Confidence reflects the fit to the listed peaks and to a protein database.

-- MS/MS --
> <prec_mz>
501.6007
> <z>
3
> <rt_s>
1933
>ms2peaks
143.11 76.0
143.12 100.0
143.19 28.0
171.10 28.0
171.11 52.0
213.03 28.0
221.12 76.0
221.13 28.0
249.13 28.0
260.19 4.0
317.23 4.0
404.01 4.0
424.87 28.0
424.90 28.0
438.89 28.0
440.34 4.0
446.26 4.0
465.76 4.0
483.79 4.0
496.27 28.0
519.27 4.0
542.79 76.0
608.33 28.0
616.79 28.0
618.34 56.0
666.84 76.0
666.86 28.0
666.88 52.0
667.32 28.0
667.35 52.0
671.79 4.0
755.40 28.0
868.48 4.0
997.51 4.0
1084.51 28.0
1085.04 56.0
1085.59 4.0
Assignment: AVTFSELHTAEGLK
Match confidence: high
Modifications: none; Precursor mass error: +1.7 ppm; Share of listed intensity explained: 38%; Cleavages seen: 9 of 13; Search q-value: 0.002; Measured neutral mass: 1501.780 Da
Ions assigned:
- a2, 143.12
- y10^2, 542.79
- y12^2, 666.84
- y6, 618.34
- b2, 171.11
- y7, 755.40
- y10, 1084.51
- y2, 260.19
- y3, 317.23
- y4, 446.26
- y8, 868.48
- y9, 997.51

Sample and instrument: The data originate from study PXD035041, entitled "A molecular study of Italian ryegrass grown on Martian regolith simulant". The biological source of the sample is Lolium multiflorum. Recorded for this sample: material: root. Protease used: trypsin. MS/MS acquired on TripleTOF 6600.